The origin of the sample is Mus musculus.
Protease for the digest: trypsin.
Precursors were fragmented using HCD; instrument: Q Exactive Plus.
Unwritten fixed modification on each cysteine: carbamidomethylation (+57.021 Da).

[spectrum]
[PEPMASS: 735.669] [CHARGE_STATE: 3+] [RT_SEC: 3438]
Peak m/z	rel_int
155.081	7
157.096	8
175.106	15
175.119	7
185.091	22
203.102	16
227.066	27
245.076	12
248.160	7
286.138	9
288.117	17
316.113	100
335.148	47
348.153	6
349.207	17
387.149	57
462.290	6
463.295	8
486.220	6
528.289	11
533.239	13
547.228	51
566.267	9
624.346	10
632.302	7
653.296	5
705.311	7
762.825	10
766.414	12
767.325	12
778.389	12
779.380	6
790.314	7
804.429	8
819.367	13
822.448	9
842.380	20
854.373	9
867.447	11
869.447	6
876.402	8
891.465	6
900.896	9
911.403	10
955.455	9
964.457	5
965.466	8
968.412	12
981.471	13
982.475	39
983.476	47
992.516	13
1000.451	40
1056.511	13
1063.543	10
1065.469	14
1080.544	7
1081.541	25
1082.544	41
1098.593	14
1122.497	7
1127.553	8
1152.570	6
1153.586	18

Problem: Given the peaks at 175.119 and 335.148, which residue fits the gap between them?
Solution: The step is 160.029; cysteine (C) with carbamidomethylation has residue mass 160.031 and matches it.

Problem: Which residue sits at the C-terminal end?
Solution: Arginine (R)

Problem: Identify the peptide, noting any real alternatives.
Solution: {"TTTTYLDNGTHPIQDPDCR": 0.99}

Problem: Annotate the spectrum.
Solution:
175.106	a2
175.119	y1
185.091	b2-18
203.102	b2
286.138	b3-18
335.148	y2
387.149	y6-17^2
547.228	y4
705.311	y12^2
762.825	y13^2
790.314	y6
819.367	y14^2
900.896	y15^2
1000.451	y8

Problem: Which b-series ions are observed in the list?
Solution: b2.

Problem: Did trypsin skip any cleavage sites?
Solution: Missed sites: 0.